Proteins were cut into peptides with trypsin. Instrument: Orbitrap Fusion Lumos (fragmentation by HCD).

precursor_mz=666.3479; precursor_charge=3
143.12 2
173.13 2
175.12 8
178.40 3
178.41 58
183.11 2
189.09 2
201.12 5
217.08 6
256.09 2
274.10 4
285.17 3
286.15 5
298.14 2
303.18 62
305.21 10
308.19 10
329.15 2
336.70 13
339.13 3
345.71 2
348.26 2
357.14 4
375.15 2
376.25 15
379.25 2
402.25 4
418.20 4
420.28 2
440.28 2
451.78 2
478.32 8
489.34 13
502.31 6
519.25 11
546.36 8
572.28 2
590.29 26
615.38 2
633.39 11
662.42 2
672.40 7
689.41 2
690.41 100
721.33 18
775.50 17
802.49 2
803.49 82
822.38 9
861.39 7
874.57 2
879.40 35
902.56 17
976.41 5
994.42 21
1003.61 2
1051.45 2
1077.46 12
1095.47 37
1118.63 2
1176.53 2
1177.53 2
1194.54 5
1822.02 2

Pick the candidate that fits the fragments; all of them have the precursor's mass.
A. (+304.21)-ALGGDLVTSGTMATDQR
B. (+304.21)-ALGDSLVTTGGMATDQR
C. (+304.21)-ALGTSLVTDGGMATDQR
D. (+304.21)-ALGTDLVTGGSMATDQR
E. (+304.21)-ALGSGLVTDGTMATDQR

(+304.21)-ALGSGLVTDGTMATDQR, choice E.

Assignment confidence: 0.99
Identified fragments: {"175.12": "y1", "303.18": "y2", "418.20": "y3", "519.25": "y4", "590.29": "y5", "721.33": "y6", "822.38": "y7", "879.40": "y8", "994.42": "y9", "1095.47": "y10", "1194.54": "y11", "376.25": "b1", "489.34": "b2", "546.36": "b3", "633.39": "b4", "690.41": "b5", "803.49": "b6", "902.56": "b7", "1003.61": "b8", "1118.63": "b9", "285.17": "y2-H2O", "286.15": "y2-NH3", "572.28": "y5-H2O", "861.39": "y8-H2O", "976.41": "y9-H2O", "1077.46": "y10-H2O", "1176.53": "y11-H2O", "615.38": "b4-H2O", "672.40": "b5-H2O", "348.26": "a1", "662.42": "a5", "775.50": "a6", "874.57": "a7", "173.13": "int(VT-CO)", "183.11": "int(VT-H2O)", "189.09": "int(TD-CO)", "201.12": "int(VT)", "217.08": "int(TD)", "256.09": "int(TDG-H2O)", "274.10": "int(TDG)", "375.15": "int(TDGT)", "305.21": "whole tag", "1177.53": "y11-H2O iso1"}